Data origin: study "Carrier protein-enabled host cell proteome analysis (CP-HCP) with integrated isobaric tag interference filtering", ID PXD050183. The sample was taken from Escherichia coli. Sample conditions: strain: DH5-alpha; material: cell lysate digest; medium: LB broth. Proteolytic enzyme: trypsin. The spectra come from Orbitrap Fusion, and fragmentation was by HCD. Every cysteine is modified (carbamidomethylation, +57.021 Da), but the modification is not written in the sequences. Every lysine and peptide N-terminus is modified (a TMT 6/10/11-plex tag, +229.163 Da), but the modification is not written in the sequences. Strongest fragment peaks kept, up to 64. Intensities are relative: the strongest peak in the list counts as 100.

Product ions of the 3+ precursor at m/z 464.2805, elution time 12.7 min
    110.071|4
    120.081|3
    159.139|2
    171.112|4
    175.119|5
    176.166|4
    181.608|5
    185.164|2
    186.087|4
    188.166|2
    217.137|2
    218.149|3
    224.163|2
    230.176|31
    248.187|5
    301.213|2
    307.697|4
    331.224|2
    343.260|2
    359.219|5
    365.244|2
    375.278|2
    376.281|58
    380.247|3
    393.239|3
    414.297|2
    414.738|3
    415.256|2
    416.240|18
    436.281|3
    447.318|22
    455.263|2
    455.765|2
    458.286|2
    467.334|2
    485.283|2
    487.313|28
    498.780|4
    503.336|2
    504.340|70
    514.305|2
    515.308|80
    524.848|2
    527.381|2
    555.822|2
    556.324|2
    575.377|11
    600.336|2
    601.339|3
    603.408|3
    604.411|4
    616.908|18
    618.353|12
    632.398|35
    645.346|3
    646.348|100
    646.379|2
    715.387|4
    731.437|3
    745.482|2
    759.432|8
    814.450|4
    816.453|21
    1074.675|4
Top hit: EGVMIGAGAK, confident
PTMs: only the fixed ones
Formula: C55[13C]8H109N13[15N]2O17S
Mass error: +10.1 ppm
Share of listed intensity explained: 74%
Bonds covered: 9 of 9
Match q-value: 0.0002
Neutral mass: 1389.820 Da
Order not fixed by the main ion series: none
Labelled peaks: [(224.163, "y2++"), (331.224, "a1"), (359.219, "b1"), (376.281, "y1"), (416.240, "b2"), (447.318, "y2"), (458.286, "precursor-H2O+++"), (487.313, "a3"), (504.340, "y3"), (515.308, "b3"), (575.377, "y4"), (618.353, "a4"), (632.398, "y5"), (646.348, "b4"), (731.437, "a5"), (745.482, "y6"), (759.432, "b5"), (816.453, "b6")]